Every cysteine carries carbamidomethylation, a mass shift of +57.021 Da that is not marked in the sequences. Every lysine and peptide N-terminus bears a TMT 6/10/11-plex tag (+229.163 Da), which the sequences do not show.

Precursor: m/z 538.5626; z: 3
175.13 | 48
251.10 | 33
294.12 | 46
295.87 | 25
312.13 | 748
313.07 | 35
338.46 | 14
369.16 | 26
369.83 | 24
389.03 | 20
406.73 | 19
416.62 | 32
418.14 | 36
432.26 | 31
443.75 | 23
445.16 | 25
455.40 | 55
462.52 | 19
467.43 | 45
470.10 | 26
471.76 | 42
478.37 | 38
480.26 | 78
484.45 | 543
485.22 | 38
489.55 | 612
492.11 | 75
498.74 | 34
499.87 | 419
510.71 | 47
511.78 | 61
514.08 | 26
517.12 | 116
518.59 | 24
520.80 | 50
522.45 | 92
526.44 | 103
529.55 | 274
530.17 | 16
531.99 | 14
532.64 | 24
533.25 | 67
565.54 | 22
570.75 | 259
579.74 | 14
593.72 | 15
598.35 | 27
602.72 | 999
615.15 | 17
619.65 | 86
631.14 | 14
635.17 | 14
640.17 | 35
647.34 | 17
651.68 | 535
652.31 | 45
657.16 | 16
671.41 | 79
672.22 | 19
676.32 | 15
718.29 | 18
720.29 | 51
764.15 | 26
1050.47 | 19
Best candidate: EGS[+79.9663]RPM[+15.9949]M[+15.9949]GDHR (99%)
Modifications: phosphorylation on S3, oxidation on M6 and oxidation on M7; Chemical formula: C57[13C]4H102N20[15N]O24PS2; Precursor mass error: -1.9 ppm; From protein: Scaffold attachment factor B2 (SAFB2, Q14151); Taxon: Homo sapiens; Precursor neutral mass: 1612.666 Da; Order not fixed by the main ion series: E1-M7, G8-D9
Fragment annotation: y1 at 175.13 | y2 at 312.13 | b5-H3PO4++ at 369.83 | y4 at 484.45 | b7-H3PO4++ at 517.12 | b9-H3PO4++ at 602.72 | y10-H2O++ or y10-NH3++ at 619.65 | b9++ at 651.68 | b10-H3PO4++ at 671.41 | b10++ at 720.29

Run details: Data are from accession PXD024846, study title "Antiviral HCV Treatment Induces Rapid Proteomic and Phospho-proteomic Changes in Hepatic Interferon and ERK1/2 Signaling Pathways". Organism(s): Homo sapiens. Experimental condition: material: liver biopsy; clinical group: chronic hepatitis C virus infection; treatment: before and after direct-acting antiviral therapy mixed in TMT plex. Mass spectrometer: Orbitrap Fusion. Fragments were measured at unit resolution, so match them within 0.5 m/z.